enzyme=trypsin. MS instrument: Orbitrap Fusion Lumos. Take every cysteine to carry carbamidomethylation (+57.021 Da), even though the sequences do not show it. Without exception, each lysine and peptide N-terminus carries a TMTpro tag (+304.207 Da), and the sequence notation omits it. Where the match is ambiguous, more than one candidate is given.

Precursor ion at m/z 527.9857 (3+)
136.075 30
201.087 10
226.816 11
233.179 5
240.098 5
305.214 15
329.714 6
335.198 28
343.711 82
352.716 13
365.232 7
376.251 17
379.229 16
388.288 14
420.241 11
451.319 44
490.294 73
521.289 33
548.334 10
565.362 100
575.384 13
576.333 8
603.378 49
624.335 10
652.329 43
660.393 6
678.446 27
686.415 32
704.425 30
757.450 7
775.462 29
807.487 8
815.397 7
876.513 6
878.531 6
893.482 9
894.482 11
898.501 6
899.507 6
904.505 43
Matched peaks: y1 +K = 451.319, y2 +N = 565.362, y3 +I = 678.446, y4 +Q[+0.9840] = 807.487, y5 +A = 878.531, b1 +A = 376.251, b2 +N = 490.294, b3 +L = 603.378, b4 +T = 704.425, b5 +A = 775.462, b6 +Q[+0.9840] = 904.505, y2-NH3 = 548.334, b4-H2O = 686.415, b5-H2O = 757.450, a3 = 575.384, a6 = 876.513, int(AQ[+0.9840]) = 201.087, whole tag = 305.214
Best candidate: ANLTAQ[+0.9840]INK 99%
Mods: deamidation on Q6
Error: -1.9 ppm
Intensity explained: 59%
Backbone bonds with an ion: 8 of 8
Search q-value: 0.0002
Precursor neutral mass: 1580.935 Da